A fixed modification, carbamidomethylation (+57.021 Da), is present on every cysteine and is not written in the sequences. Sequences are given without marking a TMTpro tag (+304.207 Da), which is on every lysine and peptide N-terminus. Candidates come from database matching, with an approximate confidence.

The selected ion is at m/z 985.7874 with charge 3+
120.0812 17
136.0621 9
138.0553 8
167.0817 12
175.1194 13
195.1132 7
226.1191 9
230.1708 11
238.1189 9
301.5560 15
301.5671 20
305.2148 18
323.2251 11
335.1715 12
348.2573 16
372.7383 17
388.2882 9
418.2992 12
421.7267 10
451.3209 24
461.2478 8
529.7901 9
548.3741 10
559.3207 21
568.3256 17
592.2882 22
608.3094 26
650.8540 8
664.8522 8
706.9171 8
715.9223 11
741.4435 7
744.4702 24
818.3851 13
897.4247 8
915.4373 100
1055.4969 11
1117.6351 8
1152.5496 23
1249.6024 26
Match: LTRS[Phospho]PFEIIS[Phospho]PPAS[Phospho]PPEMTGQR
How sure: probable
Not ruled out: -
Mods: phosphorylation on S4, phosphorylation on S10 and phosphorylation on S14
Matched intensity: 63%
Bonds covered: 9 of 21
Protein match: Microtubule-associated protein 1A (Map1a, Q9QYR6)
Protein positions: 1759-1780
Organism: Mus musculus
Neutral mass: 2954.340 Da
Order not shown by the fragments: T2-S4, P5-E7, I9-S14, P16-E17, T19-Q21
Ions assigned:
m/z 175.1194: y1
m/z 461.2478: y4
m/z 592.2882: y5
m/z 818.3851: y7
m/z 915.4373: y8
m/z 418.2992: b1
m/z 421.7267: b4(2+)
m/z 608.3094: b7(2+)
m/z 664.8522: b8(2+)
m/z 897.4247: y8-18
m/z 1055.4969: y10-98
m/z 1152.5496: y11-98
m/z 1249.6024: y12-98
m/z 744.4702: b4-98
m/z 372.7383: b4-98(2+)
m/z 1117.6351: b7-98
m/z 559.3207: b7-98(2+)
m/z 195.1132: int PP
m/z 120.0812: immonium F
m/z 305.2148: whole tag

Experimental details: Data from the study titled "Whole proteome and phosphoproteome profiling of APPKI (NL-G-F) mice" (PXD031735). This sample is of Mus musculus origin. Protease for the digest: trypsin. Fragmentation: HCD; instrument: Q Exactive HF.